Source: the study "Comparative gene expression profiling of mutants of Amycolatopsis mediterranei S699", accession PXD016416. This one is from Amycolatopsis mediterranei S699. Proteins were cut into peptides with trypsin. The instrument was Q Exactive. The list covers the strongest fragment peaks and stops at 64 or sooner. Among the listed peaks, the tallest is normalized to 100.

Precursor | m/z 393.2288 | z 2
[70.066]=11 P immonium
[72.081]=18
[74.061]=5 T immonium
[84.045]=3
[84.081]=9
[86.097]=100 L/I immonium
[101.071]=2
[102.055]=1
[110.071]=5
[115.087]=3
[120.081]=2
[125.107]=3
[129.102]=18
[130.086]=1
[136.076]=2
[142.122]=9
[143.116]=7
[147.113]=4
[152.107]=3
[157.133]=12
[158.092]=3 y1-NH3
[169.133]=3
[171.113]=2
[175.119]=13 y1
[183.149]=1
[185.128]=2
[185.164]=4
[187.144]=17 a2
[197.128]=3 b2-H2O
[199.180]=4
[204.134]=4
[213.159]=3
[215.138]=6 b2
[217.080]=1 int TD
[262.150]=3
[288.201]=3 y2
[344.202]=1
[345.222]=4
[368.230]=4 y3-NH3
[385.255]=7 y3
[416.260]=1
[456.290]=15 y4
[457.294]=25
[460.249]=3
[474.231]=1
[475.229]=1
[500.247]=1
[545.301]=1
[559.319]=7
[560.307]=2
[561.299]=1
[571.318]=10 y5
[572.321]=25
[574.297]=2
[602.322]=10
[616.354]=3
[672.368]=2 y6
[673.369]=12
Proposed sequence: LTDAPLR
Match probability: 0.99
Not ruled out: n/a
Formula: C34H60N10O11; Protein match: Acetyltransferase (RAM_40950, A0A9R0P5N3); Position in protein: 148-154; Taxon: Amycolatopsis mediterranei; Stretches of unproven order: none